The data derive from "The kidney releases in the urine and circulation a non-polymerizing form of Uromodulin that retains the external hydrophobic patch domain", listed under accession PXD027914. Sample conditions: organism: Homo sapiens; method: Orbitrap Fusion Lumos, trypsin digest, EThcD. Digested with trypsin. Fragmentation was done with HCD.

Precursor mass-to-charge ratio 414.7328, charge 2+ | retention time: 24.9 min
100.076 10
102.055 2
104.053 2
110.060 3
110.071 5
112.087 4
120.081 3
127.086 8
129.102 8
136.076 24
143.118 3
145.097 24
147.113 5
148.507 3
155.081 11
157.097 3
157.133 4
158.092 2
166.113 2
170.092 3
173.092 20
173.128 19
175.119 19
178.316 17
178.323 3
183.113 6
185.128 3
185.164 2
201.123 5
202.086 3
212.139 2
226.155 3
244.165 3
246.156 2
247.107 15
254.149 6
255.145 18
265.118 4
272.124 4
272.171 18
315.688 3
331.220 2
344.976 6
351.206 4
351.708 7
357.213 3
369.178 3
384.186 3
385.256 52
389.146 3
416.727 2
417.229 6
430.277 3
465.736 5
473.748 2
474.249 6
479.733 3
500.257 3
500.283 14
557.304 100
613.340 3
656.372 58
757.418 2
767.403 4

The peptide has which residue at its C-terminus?
Arginine [R].

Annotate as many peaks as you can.
ion	m/z
y1	175.119
y2	272.171
y3	385.256
y4	500.283
y6	656.372
y7	757.418
b2	173.092
y1-NH3	158.092
y2-NH3	255.145
b2-H2O	155.081
b3-H2O	254.149
a2	145.097
a3	244.165
internal VG-CO	129.102
internal VG	157.097
internal TV-CO	173.128
internal TV-H2O	183.113
internal TV	201.123
internal VGD	272.124
immonium R-NH3	112.087

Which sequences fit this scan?
ATVGDIPR (0.99)

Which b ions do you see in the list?
b2.